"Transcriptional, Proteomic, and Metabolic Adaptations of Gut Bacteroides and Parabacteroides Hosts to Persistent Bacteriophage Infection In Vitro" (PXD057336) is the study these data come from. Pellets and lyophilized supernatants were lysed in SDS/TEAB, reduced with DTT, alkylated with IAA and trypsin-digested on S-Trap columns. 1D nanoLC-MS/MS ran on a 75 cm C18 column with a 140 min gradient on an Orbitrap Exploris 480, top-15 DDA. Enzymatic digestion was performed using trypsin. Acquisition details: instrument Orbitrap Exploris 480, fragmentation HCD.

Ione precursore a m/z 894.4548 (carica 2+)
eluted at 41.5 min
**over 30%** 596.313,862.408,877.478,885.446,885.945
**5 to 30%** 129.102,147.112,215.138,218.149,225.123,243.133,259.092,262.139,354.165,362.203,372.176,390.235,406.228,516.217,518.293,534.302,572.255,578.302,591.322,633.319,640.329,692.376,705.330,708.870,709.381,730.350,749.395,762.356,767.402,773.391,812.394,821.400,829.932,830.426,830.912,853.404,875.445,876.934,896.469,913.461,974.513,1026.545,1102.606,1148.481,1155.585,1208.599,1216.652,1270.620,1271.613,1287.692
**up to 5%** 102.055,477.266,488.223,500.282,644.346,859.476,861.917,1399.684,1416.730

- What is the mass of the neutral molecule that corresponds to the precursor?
  Applying (m/z − 1.00728) × 2 yields 1786.895 Da.

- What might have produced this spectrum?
  ELEEANKVIEDQKDK, 0.99

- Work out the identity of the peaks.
  a1: 102.055
y1-H2O: 129.102
y1: 147.112
a2: 215.138
b2-H2O: 225.123
b2: 243.133
int EE: 259.092
y2: 262.139
b3-H2O: 354.165
b3: 372.176
y3: 390.235
y4-H2O: 500.282
y4: 518.293
b5: 572.255
b10^2+: 578.302
y5: 633.319
y11^2+: 644.346
y12^2+: 708.870
y6: 762.356
y13^2+: 773.391
b14-H2O^2+: 812.394
b14^2+: 821.400
y14^2+: 829.932
y14^2+ M+1: 830.426
y7: 875.445
prec-H2O^2+: 885.446
prec-NH3^2+: 885.945
b8: 913.461
y8: 974.513
b9: 1026.545
y9: 1102.606
b10: 1155.585
y10: 1216.652
b11: 1270.620
b11 M+1: 1271.613
y11: 1287.692
y12: 1416.730
Apparently also in the isolation window: TYGGHGEQM[+15.9949]AVYASTAK, 2+, precursor 893.91. Ions: y2 218.149, y4 406.228, y5 477.266, b5 516.217, y6 640.329